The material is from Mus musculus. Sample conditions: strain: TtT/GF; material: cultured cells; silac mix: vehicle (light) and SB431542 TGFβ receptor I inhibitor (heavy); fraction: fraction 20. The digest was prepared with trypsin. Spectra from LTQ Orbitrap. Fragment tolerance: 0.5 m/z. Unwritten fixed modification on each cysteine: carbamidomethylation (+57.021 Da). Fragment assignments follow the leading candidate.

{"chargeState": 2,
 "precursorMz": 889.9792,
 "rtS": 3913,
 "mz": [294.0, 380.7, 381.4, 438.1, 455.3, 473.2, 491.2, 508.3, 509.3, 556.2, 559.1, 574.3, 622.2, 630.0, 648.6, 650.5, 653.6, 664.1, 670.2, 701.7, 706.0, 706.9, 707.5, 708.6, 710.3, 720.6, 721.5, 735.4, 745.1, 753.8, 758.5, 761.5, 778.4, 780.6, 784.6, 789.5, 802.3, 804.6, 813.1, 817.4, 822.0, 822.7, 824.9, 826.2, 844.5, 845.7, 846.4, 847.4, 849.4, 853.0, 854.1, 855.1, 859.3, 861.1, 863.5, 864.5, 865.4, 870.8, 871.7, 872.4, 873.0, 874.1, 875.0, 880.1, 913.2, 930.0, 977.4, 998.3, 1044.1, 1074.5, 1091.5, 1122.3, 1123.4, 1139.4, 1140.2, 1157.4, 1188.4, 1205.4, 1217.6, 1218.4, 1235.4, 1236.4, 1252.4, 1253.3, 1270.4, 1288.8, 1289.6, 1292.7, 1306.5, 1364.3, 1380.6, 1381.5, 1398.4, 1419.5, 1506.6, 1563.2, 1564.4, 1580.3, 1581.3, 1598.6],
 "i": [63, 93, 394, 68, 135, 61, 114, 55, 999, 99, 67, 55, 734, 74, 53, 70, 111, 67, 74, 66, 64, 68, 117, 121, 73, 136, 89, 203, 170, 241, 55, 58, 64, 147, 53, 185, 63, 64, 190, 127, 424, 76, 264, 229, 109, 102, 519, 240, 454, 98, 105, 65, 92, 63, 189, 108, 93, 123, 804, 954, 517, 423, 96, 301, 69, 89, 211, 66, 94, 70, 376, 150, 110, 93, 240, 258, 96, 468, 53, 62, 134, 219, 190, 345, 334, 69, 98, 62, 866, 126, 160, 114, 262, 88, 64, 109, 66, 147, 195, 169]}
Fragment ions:
294.0  y2
381.4  y3
455.3  b5-H2O
473.2  b5
491.2  y4-H2O
509.3  y4
556.2  b6-H2O
574.3  b6
622.2  y5
653.6  y11++
670.2  b7-H2O
710.3  y12++
735.4  y6
753.8  y13++
789.5  y14++
802.3  b8
846.4  y15++
849.4  y7
913.2  b9-NH3
977.4  y8
1074.5  y9-NH3
1091.5  y9
1139.4  b11-H2O
1140.2  b11-NH3
1157.4  b11
1188.4  y10-NH3
1205.4  y10
1252.4  b12-H2O
1270.4  b12
1289.6  y11-NH3
1306.5  y11
1380.6  b13-H2O
1398.4  b13
1419.5  y12
1506.6  y13
1598.6  b15
Sequences that fit:
#1 SNASLTNNQNLIQSLR[Label:13C(6)]	99%
Formula: C66[13C]6H125N25O27 | Monoisotopic mass: 1777.9378 Da | Error: +3.4 ppm | Explained intensity: 47% | Bonds covered: 15 of 15 | Protein: Nucleoprotein TPR (Tpr, F6ZDS4) | Protein positions: 1459-1474 | Organism: Mus musculus | Residues whose order the peaks leave open: none